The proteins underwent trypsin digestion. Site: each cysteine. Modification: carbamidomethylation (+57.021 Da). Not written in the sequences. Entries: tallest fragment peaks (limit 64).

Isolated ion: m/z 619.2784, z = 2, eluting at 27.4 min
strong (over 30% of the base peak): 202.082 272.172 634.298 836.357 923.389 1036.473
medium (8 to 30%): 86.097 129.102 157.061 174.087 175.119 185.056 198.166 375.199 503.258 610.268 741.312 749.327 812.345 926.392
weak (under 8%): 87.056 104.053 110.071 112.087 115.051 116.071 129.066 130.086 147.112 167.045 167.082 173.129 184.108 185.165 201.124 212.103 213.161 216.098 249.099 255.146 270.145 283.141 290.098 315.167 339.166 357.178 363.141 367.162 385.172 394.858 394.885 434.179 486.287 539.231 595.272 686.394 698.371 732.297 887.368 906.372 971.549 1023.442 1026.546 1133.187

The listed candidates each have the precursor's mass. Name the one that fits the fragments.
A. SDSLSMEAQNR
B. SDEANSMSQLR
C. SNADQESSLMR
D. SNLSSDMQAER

Best fit: D
The b and y ion matches total 2 for A, 1 for B, 3 for C and 10 for D.

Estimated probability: 99%
Annotation:
175.119,y1
375.199,y3
503.258,y4
634.298,y5
749.327,y6
836.357,y7
923.389,y8
1036.473,y9
202.082,b2
315.167,b3
732.297,y6-NH3
185.056,b2-NH3
385.172,b4-NH3
174.087,a2
610.268,prec-H2O++
173.129,int(LS-CO)
201.124,int(LS)
290.098,int(SSD)
86.097,L/I immonium
87.056,N immonium
104.053,M immonium
112.087,R-NH3 immonium